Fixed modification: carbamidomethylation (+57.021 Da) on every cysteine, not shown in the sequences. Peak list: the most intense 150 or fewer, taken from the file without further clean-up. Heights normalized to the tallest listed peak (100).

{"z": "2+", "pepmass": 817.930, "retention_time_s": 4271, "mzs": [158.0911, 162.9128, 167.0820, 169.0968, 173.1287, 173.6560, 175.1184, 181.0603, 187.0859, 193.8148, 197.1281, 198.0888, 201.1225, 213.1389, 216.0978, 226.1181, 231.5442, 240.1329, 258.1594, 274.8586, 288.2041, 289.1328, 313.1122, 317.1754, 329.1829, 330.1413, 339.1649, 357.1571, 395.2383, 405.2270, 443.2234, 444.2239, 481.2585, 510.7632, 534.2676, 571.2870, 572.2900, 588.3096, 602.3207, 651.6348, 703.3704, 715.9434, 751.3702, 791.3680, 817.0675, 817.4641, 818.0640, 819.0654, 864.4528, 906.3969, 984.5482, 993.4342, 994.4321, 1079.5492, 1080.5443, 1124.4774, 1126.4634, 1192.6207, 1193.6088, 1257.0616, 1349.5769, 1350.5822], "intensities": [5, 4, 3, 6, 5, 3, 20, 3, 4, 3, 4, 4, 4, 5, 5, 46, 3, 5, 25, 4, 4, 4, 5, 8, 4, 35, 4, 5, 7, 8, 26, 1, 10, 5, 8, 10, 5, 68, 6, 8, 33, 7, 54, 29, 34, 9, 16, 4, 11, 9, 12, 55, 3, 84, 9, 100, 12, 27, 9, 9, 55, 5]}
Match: NSQLISQLYPTQSR [99%]
Molecular formula: C70H115N21O24
Intensity explained: 37%
Bonds covered: 7 of 13
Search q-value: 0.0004
Neutral mass: 1633.845 Da
Order not fixed by the main ion series: N1-Q3, S6-Q7, P10-S13
Ions assigned: 158.0911 y1-NH3+, 175.1184 y1+, 313.1122 b3-NH3+, 329.1829 SQL internal, 330.1413 b3+, 443.2234 b4+, 444.2239 b4+ M+1, 571.2870 y5-NH3+, 572.2900 y5-NH3+ M+1, 588.3096 y5+, 751.3702 y6+, 864.4528 y7+, 1079.5492 y9+, 1080.5443 y9+ M+1, 1192.6207 y10+

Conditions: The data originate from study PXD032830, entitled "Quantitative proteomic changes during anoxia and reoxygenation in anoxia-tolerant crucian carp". Sample details: organism: Carassius carassius. Digest: trypsin. Measured on Q Exactive.